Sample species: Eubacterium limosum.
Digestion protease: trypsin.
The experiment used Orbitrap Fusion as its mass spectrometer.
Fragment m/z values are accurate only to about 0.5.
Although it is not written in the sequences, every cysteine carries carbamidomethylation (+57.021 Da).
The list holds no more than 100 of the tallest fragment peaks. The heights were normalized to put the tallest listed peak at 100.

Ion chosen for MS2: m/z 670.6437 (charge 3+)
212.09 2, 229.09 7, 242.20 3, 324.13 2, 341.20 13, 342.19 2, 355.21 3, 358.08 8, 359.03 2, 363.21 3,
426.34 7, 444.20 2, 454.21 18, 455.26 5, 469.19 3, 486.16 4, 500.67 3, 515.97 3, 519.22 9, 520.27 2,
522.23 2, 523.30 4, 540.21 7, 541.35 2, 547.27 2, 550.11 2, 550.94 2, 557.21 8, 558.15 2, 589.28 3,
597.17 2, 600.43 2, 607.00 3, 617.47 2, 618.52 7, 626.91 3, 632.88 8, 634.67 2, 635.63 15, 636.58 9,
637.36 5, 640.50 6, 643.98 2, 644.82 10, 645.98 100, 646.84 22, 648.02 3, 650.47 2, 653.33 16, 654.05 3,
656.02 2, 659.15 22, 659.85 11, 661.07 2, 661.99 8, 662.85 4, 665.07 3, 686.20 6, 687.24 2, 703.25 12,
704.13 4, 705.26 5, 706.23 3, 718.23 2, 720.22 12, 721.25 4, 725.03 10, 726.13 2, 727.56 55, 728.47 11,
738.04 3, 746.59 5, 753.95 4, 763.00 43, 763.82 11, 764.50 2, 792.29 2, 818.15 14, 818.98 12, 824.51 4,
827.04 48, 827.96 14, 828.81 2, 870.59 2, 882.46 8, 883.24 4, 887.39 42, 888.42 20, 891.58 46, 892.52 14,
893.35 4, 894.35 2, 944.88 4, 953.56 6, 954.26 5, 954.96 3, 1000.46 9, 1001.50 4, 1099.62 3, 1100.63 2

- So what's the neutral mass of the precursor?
  2008.909 Da, the result of (m/z minus 1.00728) times 3.

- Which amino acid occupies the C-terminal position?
  That is arginine (R).

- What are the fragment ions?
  [(363.21, "y3 +STR"), (519.22, "y5 +GV"), (705.26, "y6 +W"), (645.98, "y11(2+)"), (727.56, "y12(2+) +Y"), (763.00, "y13(2+) +A"), (827.04, "y14(2+) +Q"), (891.58, "y15(2+) +E"), (229.09, "b2 +NN"), (358.08, "b3 +E"), (486.16, "b4 +Q"), (557.21, "b5 +A"), (720.22, "b6 +Y"), (653.33, "b11(2+)"), (824.51, "b14(2+) +WGV"), (818.15, "y14-18(2+)"), (212.09, "b2-17"), (341.20, "b3-17"), (469.19, "b4-17"), (540.21, "b5-17"), (703.25, "b6-17"), (359.03, "b3 iso1"), (520.27, "y5 iso1"), (541.35, "b5-17 iso1"), (558.15, "b5 iso1"), (704.13, "b6-17 iso1"), (721.25, "b6 iso1")]

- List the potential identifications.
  {"NNEQAYPYHTSWGVSTR": "high"}

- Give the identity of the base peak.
  Assignment for m/z 645.98: y11(2+), i.e. the last 11 residues (PYHTSWGVSTR), charge 2+.

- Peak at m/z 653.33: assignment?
  m/z 653.33 corresponds to b11(2+), i.e. the first 11 residues (NNEQAYPYHTS), charge 2+.